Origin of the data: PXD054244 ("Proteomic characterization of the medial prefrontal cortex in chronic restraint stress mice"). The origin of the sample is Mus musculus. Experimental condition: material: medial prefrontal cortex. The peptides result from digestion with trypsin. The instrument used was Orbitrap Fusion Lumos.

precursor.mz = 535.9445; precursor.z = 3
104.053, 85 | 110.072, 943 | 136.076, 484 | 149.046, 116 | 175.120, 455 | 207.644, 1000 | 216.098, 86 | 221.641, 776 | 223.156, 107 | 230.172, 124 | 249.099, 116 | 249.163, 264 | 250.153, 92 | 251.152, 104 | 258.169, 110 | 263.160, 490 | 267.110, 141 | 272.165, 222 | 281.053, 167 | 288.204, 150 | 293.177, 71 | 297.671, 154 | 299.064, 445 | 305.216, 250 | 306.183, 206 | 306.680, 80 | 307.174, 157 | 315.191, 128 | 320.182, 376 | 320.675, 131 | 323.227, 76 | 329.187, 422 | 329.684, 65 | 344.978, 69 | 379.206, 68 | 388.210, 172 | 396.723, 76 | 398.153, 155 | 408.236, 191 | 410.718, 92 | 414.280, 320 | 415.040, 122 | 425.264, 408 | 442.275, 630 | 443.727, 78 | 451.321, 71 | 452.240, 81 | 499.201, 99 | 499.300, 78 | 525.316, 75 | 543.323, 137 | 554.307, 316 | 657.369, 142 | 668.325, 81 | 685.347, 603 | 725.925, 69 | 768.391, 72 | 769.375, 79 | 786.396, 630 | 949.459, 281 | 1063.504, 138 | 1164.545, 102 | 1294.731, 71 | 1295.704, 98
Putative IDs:
#1 [+304.2071]-HTNYTMEHIR [50%]
#2 [+304.2071]-HTNYTMEHLR [50%]
Mass alone cannot separate the I and L versions.
Measured neutral mass: 1604.812 Da
Ions assigned (first sequence): 175.12: y1; 288.20: y2; 425.26: y3; 554.31: y4; 685.35: y5; 786.40: y6; 949.46: y7; 1063.50: y8; 1164.55: y9; 442.28: b1; 221.64: b1++; 543.32: b2; 272.17: b2++; 657.37: b3; 329.19: b3++; 410.72: b4++; 408.24: y3-NH3; 668.33: y5-NH3; 768.39: y6-H2O; 769.38: y6-NH3; 525.32: b2-H2O; 263.16: b2-H2O++; 320.18: b3-H2O++; 320.68: b3-NH3++; 452.24: b5-H2O++; 414.28: a1; 216.10: internal-TN; 223.16: internal-HI-CO; 249.10: internal-EH-H2O; 251.15: internal-HI; 267.11: internal-EH; 398.15: internal-MEH; 499.20: internal-TMEH; 104.05: Imm-M; 110.07: Imm-H; 136.08: Imm-Y; 305.22: intact tag